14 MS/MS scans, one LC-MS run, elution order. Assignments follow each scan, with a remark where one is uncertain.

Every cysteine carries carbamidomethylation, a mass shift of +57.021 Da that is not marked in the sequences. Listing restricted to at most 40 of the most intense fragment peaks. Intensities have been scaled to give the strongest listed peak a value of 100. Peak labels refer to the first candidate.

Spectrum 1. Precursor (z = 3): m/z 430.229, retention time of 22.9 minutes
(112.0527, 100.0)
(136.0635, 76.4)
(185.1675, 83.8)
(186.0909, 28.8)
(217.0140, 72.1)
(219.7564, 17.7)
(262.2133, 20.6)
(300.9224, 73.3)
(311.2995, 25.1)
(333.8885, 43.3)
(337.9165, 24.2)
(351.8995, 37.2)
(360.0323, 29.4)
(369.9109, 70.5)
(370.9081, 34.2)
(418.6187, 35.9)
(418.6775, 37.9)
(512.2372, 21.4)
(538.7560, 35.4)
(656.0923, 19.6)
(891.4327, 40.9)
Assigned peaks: none made
Proposed peptides: not identified

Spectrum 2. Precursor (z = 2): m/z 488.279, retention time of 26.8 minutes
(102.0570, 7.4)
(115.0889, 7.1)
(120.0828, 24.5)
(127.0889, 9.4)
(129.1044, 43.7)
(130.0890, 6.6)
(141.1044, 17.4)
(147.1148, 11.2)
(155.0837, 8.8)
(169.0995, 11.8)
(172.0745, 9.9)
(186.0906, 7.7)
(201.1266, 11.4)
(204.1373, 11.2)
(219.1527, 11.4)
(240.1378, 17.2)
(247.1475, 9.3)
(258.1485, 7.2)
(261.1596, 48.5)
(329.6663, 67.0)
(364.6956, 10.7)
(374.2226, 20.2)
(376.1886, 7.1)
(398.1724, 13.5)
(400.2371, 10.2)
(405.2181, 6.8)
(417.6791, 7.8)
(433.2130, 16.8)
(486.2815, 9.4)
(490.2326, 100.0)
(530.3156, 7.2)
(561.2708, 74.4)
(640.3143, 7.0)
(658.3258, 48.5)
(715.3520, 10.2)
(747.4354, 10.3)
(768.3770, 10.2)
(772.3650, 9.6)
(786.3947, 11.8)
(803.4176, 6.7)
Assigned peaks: none made
Proposed peptides: no peptide assigned

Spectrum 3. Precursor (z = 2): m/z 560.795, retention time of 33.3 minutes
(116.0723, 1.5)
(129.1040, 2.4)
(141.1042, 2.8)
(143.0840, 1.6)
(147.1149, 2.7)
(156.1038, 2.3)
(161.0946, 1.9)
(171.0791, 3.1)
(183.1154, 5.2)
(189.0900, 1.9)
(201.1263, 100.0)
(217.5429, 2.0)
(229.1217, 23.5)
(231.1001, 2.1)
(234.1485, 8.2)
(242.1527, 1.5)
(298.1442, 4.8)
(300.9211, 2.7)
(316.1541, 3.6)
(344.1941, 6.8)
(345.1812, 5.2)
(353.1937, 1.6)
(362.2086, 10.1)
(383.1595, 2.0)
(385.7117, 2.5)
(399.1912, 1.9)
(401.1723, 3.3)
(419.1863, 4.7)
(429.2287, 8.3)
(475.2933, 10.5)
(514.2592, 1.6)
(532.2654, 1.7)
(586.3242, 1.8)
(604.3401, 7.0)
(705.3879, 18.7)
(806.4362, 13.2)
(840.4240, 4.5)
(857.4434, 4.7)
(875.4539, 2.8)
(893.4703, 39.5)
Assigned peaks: none made
Proposed peptides: none found

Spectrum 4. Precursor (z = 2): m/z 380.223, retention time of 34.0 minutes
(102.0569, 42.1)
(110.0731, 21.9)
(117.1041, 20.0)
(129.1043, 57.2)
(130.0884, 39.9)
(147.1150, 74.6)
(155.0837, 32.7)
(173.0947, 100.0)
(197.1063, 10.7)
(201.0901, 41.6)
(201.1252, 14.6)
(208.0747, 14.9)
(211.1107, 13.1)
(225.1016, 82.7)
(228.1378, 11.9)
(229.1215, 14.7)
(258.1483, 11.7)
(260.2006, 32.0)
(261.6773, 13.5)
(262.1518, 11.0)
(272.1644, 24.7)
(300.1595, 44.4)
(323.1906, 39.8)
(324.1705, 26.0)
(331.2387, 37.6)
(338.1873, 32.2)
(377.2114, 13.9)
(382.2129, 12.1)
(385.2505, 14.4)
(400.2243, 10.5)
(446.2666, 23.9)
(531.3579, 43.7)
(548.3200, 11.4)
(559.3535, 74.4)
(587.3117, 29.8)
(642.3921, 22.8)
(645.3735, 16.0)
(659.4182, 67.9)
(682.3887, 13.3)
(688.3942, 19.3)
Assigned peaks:
y1+	147.1150
y2+	260.2006
y3+	331.2387
y4+	446.2666
y5+	559.3535
y6+	688.3942
b2+	201.0901
y1-H2O+	129.1043
y1-NH3+	130.0884
a2+	173.0947
int. LDA	300.1595
E immonium	102.0569
Proposed peptides:
  AELDAIK 0.98
Calculated monoisotopic mass: 758.4174 Da

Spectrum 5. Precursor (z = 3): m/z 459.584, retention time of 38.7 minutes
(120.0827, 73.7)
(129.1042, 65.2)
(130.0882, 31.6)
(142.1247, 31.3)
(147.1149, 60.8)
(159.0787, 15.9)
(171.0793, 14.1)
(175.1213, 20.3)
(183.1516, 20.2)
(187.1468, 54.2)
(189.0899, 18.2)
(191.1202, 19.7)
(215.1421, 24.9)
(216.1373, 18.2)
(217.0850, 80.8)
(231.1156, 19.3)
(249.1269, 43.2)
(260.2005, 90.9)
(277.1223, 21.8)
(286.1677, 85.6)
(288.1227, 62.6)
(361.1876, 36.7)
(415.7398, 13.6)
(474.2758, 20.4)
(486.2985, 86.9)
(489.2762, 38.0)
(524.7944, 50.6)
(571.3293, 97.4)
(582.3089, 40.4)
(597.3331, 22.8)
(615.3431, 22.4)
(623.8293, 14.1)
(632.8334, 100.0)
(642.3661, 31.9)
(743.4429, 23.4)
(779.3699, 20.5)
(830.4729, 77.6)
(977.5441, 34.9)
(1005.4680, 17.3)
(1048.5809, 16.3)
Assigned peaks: none made
Proposed peptides: unassigned

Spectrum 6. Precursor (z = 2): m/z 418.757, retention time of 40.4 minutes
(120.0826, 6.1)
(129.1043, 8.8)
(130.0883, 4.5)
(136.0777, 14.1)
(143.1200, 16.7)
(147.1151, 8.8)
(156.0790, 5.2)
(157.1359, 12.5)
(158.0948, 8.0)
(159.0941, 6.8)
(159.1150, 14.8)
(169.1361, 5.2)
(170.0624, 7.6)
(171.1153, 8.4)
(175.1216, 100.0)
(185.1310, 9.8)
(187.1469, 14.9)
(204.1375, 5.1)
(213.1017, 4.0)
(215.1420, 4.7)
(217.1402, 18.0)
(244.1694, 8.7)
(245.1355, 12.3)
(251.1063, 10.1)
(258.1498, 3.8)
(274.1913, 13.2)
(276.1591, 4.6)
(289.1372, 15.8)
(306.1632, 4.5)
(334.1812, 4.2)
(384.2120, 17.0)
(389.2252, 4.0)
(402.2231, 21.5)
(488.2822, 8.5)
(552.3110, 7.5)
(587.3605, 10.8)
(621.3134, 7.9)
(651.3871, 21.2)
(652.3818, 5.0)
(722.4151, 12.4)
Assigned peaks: none made
Proposed peptides: unidentified

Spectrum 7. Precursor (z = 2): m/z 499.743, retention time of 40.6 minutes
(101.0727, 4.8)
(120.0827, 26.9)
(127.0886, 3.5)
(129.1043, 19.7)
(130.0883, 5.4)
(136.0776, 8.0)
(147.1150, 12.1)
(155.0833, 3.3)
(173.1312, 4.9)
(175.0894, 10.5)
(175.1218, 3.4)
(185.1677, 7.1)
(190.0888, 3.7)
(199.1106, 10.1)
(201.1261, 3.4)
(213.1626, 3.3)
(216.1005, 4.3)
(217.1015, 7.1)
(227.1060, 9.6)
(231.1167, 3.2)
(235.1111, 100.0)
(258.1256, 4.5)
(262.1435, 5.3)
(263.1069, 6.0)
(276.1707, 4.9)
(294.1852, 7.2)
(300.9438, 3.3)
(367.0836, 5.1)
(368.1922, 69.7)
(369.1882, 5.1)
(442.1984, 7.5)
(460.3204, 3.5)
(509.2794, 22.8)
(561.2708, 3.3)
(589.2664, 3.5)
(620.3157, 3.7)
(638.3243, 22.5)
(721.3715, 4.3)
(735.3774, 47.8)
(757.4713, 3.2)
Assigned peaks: none made
Proposed peptides: no peptide assigned

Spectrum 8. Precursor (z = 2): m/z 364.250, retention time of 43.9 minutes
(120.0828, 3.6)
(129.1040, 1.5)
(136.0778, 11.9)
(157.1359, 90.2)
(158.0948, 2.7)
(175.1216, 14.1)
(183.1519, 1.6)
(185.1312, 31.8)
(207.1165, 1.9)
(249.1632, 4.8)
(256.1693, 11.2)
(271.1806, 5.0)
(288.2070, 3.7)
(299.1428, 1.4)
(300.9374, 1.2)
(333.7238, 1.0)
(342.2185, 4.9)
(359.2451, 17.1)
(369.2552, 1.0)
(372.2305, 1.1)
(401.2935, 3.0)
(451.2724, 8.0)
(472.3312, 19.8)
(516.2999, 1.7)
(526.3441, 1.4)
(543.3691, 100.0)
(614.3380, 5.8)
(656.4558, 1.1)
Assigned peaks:
y1+	175.1216
y2+	288.2070
y3+	359.2451
y4+	472.3312
y5+	543.3691
y6+	656.4558
b2+	185.1312
b3+	256.1693
b4+	369.2552
y1-NH3+	158.0948
y2-NH3+	271.1806
y3-NH3+	342.2185
y5-NH3+	526.3441
a2+	157.1359
Proposed peptides:
  AIAIALR 0.95
Calculated monoisotopic mass: 726.4752 Da

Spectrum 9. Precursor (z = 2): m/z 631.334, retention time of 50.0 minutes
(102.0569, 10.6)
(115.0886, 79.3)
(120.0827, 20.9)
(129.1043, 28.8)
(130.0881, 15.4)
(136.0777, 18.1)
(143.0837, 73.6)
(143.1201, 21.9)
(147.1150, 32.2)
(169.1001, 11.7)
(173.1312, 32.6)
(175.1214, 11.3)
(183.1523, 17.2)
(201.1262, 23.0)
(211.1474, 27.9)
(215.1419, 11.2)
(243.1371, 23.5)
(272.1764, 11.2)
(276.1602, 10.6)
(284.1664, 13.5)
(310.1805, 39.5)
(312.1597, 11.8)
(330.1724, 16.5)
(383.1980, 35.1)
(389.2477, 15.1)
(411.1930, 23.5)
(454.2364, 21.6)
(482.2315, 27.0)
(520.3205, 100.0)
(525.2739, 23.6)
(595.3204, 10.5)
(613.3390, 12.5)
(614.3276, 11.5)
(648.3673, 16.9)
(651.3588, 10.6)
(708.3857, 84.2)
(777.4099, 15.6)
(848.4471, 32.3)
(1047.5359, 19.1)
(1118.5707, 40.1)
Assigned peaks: none made
Proposed peptides: none found

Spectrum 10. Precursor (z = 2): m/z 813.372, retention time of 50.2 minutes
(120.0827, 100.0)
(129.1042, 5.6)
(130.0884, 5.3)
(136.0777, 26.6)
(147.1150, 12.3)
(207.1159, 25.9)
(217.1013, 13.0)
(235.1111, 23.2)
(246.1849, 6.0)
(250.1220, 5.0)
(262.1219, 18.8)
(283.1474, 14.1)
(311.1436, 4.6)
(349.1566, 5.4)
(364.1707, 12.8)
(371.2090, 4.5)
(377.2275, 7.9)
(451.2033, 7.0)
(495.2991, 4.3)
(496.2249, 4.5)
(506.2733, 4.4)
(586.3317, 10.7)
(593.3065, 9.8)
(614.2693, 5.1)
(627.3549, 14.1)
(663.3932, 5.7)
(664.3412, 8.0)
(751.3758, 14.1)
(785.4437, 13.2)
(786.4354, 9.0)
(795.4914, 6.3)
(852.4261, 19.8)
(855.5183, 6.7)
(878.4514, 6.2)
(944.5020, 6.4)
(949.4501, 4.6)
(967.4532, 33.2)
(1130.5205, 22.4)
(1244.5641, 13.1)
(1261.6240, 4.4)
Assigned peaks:
y1+	147.1150
y2+	246.1849
y3+	377.2275
y4+	506.2733
y5+	593.3065
y6+	664.3412
y7+	751.3758
y8+	852.4261
y9+	967.4532
y10+	1130.5205
y11+	1244.5641
b2+	235.1111
b4+	496.2249
y1-H2O+	129.1042
y1-NH3+	130.0884
y9-H2O+	949.4501
y11-NH3++	614.2693
b2-H2O+	217.1013
b3-H2O+	364.1707
a2+	207.1159
int. FN	262.1219
int. SFN	349.1566
F immonium	120.0827
Y immonium	136.0777
Proposed peptides:
  FSFNYDTSASEMVK 0.99
Calculated monoisotopic mass: 1624.7079 Da

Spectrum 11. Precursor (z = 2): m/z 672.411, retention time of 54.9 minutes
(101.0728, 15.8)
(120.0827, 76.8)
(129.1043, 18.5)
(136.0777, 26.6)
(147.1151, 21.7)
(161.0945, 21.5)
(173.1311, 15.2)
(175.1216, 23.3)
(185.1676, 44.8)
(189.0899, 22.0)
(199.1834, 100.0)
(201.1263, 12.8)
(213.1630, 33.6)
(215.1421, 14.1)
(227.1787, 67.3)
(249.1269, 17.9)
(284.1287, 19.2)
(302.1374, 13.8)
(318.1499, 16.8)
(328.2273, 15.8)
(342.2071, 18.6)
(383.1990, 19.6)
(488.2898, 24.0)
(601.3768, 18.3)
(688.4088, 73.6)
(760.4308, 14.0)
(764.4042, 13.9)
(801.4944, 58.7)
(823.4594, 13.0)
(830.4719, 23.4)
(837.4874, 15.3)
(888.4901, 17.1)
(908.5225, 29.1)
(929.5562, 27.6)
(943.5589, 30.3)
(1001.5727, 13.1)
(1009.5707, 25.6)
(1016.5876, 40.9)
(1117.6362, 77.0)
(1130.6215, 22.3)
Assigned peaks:
y1+	175.1216
y4+	488.2898
y5+	601.3768
y6+	688.4088
y7+	801.4944
y8+	929.5562
y9+	1016.5876
y10+	1117.6362
b2+	227.1787
b3+	328.2273
a2+	199.1834
int. TS-CO	161.0945
int. LS-CO	173.1311
int. TS	189.0899
int. LS	201.1263
int. LT	215.1421
Q immonium	101.0728
Proposed peptides:
  LLTSQLSLALER 0.99
Calculated monoisotopic mass: 1342.7820 Da

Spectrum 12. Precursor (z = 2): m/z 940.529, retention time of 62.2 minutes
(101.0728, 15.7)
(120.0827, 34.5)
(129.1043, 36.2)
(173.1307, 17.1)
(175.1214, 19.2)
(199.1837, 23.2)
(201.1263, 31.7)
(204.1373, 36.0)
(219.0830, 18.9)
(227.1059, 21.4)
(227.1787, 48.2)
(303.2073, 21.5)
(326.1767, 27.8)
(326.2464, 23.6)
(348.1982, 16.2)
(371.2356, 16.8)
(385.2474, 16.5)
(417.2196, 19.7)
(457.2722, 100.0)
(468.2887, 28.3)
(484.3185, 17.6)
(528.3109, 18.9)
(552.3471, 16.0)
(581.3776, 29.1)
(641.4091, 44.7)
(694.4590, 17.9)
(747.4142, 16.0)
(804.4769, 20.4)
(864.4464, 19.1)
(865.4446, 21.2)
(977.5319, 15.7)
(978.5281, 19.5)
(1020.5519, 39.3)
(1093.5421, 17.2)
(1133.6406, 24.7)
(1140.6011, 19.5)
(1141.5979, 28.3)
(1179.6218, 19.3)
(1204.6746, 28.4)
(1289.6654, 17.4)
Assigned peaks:
y2+	204.1373
y3+	303.2073
y6+	641.4091
y7+	804.4769
y9+	1020.5519
y10+	1133.6406
y11+	1204.6746
b2+	201.1263
b3+	348.1982
b7+	747.4142
y1-H2O+	129.1043
b4-H2O+	417.2196
a2+	173.1307
Q immonium	101.0728
F immonium	120.0827
Proposed peptides:
  SLFSLQAITDYPQIVGK 0.99
Calculated monoisotopic mass: 1879.0091 Da

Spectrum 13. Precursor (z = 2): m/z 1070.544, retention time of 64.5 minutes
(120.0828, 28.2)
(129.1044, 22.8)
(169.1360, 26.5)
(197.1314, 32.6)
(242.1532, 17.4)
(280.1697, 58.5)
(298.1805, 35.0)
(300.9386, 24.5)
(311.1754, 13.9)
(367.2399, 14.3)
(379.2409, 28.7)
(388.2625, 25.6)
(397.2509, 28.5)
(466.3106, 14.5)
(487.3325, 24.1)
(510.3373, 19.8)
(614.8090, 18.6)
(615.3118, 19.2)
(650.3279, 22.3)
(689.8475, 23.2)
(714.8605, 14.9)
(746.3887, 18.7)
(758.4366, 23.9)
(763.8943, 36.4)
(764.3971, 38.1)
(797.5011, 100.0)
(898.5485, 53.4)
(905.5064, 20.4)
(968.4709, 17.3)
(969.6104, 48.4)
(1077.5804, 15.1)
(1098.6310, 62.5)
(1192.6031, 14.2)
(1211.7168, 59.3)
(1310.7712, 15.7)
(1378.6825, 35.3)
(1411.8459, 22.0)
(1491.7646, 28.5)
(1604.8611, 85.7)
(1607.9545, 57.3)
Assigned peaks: none made
Proposed peptides: no peptide assigned

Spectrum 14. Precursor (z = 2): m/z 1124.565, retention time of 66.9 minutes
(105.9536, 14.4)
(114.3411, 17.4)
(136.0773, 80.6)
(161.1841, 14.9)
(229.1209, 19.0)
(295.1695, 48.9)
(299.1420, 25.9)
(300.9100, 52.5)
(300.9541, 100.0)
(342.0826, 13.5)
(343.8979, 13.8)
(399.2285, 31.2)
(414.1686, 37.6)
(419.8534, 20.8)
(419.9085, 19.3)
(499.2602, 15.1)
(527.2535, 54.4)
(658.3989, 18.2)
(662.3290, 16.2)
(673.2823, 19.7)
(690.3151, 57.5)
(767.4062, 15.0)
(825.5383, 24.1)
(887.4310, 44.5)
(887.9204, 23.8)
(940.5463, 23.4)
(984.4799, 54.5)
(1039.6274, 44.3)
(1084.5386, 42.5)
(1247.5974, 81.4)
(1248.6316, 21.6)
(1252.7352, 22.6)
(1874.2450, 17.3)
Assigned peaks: none made
Proposed peptides: no reliable match

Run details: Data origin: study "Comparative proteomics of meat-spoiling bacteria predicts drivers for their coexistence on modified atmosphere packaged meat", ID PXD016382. Experimental condition: material: bacterial cells; medium: meat simulation medium; time: exponential growth phase. The sample was digested using trypsin. Acquisition: HCD on Q Exactive HF-X.